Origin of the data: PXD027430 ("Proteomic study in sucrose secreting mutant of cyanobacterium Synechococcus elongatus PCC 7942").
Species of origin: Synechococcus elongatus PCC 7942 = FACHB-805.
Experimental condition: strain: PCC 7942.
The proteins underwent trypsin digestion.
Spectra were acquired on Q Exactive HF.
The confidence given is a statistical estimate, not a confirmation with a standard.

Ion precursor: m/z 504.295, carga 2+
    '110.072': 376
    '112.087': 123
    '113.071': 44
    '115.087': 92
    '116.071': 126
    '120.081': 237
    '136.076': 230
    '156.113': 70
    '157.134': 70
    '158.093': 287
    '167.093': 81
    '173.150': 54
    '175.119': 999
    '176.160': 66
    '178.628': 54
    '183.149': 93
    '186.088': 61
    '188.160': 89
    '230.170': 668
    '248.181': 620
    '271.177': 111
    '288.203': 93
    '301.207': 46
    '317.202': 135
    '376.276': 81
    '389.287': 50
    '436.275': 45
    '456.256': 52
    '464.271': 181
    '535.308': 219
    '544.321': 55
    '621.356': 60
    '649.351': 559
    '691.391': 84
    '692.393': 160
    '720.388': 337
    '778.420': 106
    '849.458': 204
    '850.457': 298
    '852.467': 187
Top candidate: (tmt)-SFANALR (0.99)
Mods: a TMT 6/10/11-plex tag on the N-terminus
Elemental formula: C42[13C]4H75N12[15N]O12
Calculated monoisotopic mass: 1006.5763 Da
Measured neutral mass: 1006.575 Da
Order not fixed by the main ion series: none
Explained peaks: 175.12 (y1+) | 230.17 (cleaved tag) | 649.35 (b4+) | 720.39 (b5+) | 158.09 (y1-NH3+) | 120.08 (imm(F)) | 535.31 (b3+) | 464.27 (b2+) | 692.39 (a5+) | 317.20 (b1+) | 112.09 (imm(R-NH3)) | 271.18 (y2-NH3+) | 288.20 (y2+) | 691.39 (y6+) | 186.09 (int(AN)) | 621.36 (a4+) | 544.32 (y5+) | 456.26 (y4-NH3+) | 436.28 (a2+)